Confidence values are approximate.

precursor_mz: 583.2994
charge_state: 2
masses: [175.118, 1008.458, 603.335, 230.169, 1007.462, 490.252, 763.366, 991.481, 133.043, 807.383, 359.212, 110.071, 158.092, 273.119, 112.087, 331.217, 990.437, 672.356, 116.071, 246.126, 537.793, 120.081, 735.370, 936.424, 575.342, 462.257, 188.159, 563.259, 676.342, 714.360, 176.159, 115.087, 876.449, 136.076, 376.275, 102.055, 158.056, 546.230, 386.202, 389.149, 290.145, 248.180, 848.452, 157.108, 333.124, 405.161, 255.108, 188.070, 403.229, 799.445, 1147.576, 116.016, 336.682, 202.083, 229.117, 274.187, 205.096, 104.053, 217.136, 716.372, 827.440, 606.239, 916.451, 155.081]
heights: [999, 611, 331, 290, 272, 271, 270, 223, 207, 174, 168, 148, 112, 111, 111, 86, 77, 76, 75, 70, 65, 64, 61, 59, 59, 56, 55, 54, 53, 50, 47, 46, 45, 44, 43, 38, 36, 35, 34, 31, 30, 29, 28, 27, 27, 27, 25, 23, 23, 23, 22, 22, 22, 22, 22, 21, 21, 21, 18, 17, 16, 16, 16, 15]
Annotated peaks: 175.118 is y(1), 290.145 is y(2), 403.229 is y(3), 563.259 is y(4), 676.342 is y(5), 807.383 is y(6), 359.212 is b(1), 490.252 is b(2), 603.335 is b(3), 763.366 is b(4), 876.449 is b(5), 991.481 is b(6), 157.108 is y(1)-H2O, 158.092 is y(1)-NH3, 273.119 is y(2)-NH3, 386.202 is y(3)-NH3, 546.230 is y(4)-NH3, 331.217 is a(1), 462.257 is a(2), 575.342 is a(3), 735.370 is a(4), 848.452 is a(5), 229.117 is internal-ID, 389.149 is internal-C(+57.02)ID, 405.161 is internal-MIC(+57.02), 102.055 is imm(E), 104.053 is imm(M), 112.087 is imm(R-NH3), 133.043 is imm(C(cam)), 230.169 is tag ion
Ranked matches:
* (+229.16)-EMIC(+57.02)IDR	confident
Calculated mass: 1164.5834 Da | Share of listed intensity explained: 65% | Protein's organism: Nematostella vectensis | Measured neutral mass: 1164.584 Da | Stretches of unproven order: none

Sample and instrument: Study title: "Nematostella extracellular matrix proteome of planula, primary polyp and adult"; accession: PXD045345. Taxon: Nematostella vectensis. Experimental condition: material: decellularized mesoglea (extracellular matrix). Proteins were digested with trypsin. The instrument used was Q Exactive.